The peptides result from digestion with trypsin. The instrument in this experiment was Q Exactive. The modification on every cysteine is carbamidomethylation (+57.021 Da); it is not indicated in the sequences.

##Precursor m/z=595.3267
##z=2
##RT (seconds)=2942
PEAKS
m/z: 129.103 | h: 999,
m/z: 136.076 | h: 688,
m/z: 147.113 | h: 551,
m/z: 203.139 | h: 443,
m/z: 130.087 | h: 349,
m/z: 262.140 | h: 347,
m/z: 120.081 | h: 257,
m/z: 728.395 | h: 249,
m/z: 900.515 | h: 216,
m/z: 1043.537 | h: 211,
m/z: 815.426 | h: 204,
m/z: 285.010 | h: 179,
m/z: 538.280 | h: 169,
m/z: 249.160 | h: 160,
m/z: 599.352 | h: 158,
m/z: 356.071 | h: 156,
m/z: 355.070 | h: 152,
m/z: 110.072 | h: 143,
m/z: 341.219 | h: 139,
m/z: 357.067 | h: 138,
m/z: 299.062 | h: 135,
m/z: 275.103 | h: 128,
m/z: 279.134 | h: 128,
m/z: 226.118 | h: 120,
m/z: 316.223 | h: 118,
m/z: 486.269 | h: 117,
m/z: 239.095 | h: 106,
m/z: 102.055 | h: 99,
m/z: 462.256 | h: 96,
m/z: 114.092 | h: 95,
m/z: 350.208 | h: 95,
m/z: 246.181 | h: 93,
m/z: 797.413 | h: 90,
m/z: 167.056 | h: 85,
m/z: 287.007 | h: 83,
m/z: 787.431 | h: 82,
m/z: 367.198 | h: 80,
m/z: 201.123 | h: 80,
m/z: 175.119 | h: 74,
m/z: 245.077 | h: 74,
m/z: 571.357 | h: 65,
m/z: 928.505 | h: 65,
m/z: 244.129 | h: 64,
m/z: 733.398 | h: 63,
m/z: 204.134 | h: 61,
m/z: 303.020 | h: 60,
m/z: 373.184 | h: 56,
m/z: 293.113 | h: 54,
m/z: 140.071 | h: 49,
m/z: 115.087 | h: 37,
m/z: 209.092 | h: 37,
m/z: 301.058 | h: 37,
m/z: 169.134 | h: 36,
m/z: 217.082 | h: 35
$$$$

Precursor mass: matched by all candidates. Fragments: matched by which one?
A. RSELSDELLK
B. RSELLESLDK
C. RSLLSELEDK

RSELLESLDK, choice B. Matched b and y ions per candidate: 4 for A, 10 for B and 4 for C.

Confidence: 0.99
Labelled peaks: 147.113 is y(1)+ +K | 262.140 is y(2)+ +D | 462.256 is y(4)+ +SL | 373.184 is b(3)+ +RSE | 486.269 is b(4)+ +L | 599.352 is b(5)+ +L | 728.395 is b(6)+ +E | 815.426 is b(7)+ +S | 928.505 is b(8)+ +L | 1043.537 is b(9)+ +D | 129.103 is y(1)-H2O+ | 130.087 is y(1)-NH3+ | 244.129 is y(2)-H2O+ | 797.413 is b(7)-H2O+ | 571.357 is a(5)+ | 787.431 is a(7)+ | 900.515 is a(8)+ | 102.055 is imm. E